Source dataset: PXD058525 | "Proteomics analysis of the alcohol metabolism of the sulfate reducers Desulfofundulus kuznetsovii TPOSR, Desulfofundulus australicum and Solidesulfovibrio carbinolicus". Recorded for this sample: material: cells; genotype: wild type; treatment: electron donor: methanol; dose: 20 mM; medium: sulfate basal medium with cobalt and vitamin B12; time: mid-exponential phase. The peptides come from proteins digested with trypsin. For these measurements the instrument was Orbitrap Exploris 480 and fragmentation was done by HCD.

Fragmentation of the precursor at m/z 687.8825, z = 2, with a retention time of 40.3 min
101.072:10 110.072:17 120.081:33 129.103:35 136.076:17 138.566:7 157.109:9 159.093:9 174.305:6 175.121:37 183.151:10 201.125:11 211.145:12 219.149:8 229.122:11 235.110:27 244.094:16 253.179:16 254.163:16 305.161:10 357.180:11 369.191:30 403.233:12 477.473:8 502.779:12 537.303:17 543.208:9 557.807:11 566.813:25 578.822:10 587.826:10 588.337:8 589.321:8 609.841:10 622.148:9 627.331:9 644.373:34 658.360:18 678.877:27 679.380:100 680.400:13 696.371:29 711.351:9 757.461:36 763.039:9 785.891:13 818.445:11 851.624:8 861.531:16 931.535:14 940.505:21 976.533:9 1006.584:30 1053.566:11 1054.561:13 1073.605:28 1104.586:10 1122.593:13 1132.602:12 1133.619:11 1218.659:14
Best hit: RPDLVDMIIFR - near certain, 99%
Modifications: none | Mass error: +1.1 ppm | Cleavages seen: 7 of 10 | Residues the ladder does not order: L4-D6, M7-I8
Matched peaks: 679.380 -> prec-NH3++, 175.121 -> y1, 120.081 -> immonium F, 1006.584 -> y8, 369.191 -> b3, 696.371 -> b6, 678.877 -> prec-H2O++, 940.505 -> b8, 254.163 -> b2, 1218.659 -> y10, 1054.561 -> b9 isotope, 1053.566 -> b9, 305.161 -> y2-NH3, 609.841 -> y10++, 1104.586 -> y9-NH3, 157.109 -> y1-H2O